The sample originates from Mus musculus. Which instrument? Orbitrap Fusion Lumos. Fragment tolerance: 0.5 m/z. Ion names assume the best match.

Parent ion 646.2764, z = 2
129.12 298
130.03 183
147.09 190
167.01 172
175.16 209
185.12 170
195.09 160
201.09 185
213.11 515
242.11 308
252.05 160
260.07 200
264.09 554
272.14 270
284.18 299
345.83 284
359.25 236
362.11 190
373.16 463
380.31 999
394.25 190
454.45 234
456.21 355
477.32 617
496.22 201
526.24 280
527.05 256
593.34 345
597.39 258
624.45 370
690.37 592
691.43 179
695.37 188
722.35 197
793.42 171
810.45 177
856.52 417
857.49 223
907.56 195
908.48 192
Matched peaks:
175.16  y1
272.14  y2
359.25  y3
496.22  y4
593.34  y5
690.37  y6
345.83  y6++
526.24  y9++
380.31  y7-H3PO4++
856.52  y8-H3PO4
477.32  y9-H3PO4++
213.11  a2
597.39  prec-H3PO4++
691.43  y6 13C
Call: [-17.0265]-QEPPS[+79.9663]PPHSPR
Chance of being right: 0.99
PTMs: ammonia loss on the N-terminus and phosphorylation on S5
Elemental formula: C53H79N16O20P
Mass error: -0.9 ppm
Share of listed intensity explained: 46%
Backbone bonds with an ion: 7 of 10
Protein match: Heat shock factor protein 1 (Hsf1, P38532)
Location: 299-309
Species: Mus musculus
Stretches of unproven order: Q1-E2, P3-S5